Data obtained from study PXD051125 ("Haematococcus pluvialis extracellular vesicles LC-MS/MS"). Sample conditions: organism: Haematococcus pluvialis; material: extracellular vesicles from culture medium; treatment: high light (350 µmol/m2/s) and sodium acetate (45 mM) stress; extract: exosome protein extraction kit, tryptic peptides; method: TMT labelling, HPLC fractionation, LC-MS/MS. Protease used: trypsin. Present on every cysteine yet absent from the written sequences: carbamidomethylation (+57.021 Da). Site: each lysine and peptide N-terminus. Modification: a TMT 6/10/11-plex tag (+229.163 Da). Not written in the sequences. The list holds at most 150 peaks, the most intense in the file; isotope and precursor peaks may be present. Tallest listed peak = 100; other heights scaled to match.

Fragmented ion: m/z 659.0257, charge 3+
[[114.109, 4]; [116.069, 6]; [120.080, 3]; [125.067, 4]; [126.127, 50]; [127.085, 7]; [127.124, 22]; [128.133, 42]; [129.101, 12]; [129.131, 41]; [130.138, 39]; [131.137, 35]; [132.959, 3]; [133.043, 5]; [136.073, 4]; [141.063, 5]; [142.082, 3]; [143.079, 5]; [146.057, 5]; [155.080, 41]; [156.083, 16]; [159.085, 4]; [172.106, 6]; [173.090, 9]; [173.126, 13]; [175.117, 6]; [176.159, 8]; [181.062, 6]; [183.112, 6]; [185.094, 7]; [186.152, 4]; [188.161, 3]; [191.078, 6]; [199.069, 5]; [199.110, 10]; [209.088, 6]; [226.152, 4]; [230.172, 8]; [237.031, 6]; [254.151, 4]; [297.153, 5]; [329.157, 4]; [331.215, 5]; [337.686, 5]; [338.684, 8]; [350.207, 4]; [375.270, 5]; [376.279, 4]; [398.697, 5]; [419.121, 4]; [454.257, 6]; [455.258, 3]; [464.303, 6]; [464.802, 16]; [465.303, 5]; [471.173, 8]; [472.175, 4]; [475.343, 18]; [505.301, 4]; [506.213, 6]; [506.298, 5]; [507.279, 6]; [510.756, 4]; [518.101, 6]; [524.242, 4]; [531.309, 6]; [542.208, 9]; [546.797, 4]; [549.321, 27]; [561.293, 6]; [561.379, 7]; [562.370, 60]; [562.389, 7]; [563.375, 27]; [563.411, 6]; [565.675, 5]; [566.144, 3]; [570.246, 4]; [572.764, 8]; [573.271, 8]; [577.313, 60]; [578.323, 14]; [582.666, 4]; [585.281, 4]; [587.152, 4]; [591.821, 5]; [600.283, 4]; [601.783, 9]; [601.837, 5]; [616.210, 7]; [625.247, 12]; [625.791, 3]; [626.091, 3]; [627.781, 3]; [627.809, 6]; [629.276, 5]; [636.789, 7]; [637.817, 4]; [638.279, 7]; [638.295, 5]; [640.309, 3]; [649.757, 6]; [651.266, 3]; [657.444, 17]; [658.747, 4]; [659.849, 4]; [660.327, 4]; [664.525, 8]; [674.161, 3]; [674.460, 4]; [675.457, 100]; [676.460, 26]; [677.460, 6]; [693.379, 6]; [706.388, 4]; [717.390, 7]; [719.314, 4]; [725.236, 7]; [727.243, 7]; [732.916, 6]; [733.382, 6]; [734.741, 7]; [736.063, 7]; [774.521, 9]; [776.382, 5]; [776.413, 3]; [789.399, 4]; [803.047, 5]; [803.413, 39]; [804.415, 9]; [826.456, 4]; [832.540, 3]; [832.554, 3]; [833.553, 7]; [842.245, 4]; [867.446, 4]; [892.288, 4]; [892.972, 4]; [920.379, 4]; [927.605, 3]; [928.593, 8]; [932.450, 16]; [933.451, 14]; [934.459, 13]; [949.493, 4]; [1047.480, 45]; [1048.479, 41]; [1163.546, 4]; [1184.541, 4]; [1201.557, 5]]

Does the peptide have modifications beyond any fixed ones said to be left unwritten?
No, nothing to report.

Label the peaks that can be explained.
376.279 = y1 | 475.343 = y2 | 562.370 = y3 | 675.457 = y4 | 774.521 = y5 | 928.593 = y7 | 464.802 = y7++ | 577.313 = b3 | 803.413 = b5 | 932.450 = b6 | 1047.480 = b7 | 1201.557 = b9 | 657.444 = y4-H2O | 331.215 = a1 | 549.321 = a3 | 127.085 = internal PG-CO | 155.080 = internal PG | 471.173 = internal PEED | 625.247 = internal PEEDPG | 120.080 = imm(F) | 126.127 = reporter | 127.124 = reporter | 128.133 = reporter | 129.131 = reporter | 130.138 = reporter | 131.137 = reporter | 465.303 = y7++ isotope | 472.175 = internal PEED isotope | 563.375 = y3 isotope | 676.460 = y4 isotope | 677.460 = y4 2nd isotope | 804.415 = b5 isotope | 933.451 = b6 isotope | 934.459 = b6 2nd isotope | 1048.479 = b7 isotope

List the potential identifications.
EFAPEEDPGVLSVK
Assignment confidence: almost certain
Next best: none in contention